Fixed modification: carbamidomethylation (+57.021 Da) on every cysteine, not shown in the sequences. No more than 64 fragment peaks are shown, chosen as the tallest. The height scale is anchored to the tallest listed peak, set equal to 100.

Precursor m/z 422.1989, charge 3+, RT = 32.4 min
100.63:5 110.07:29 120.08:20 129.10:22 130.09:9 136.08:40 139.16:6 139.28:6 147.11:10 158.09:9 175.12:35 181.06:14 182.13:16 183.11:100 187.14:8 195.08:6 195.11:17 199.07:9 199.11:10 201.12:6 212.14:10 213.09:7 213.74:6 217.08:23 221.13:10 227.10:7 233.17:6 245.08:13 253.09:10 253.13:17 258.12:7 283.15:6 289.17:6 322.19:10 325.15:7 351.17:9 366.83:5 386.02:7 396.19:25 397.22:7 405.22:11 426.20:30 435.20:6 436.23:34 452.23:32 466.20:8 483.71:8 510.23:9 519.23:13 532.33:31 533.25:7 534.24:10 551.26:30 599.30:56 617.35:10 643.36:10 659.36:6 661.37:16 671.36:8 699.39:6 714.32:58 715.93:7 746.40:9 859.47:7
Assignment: QVADHYDNFR
ID confidence: almost certain
Lower-ranked matches: none
Modifications: none
Formula: C55H77N17O18
Calculated monoisotopic mass: 1263.5632 Da
Error: +9.2 ppm
Share of listed intensity explained: 37%
Protein: Methionine--tRNA ligase, mitochondrial (MARS2, Q96GW9)
Observed mass: 1263.575 Da
Annotated peaks: 175.12 is y(1) | 322.19 is y(2) | 436.23 is y(3) | 426.20 is y(6)++ | 483.71 is y(7)++ | 519.23 is y(8)++ | 551.26 is b(5) | 714.32 is b(6) | 158.09 is y(1)-NH3 | 510.23 is y(8)-H2O++ | 396.19 is b(4)-H2O | 533.25 is b(5)-H2O | 534.24 is b(5)-NH3 | 110.07 is immonium H | 120.08 is immonium F | 136.08 is immonium Y

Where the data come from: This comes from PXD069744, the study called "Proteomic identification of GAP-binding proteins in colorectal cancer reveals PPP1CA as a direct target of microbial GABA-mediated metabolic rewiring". Derived from Homo sapiens. The proteins underwent trypsin digestion. Instrument: Orbitrap Fusion Lumos; fragmentation: HCD.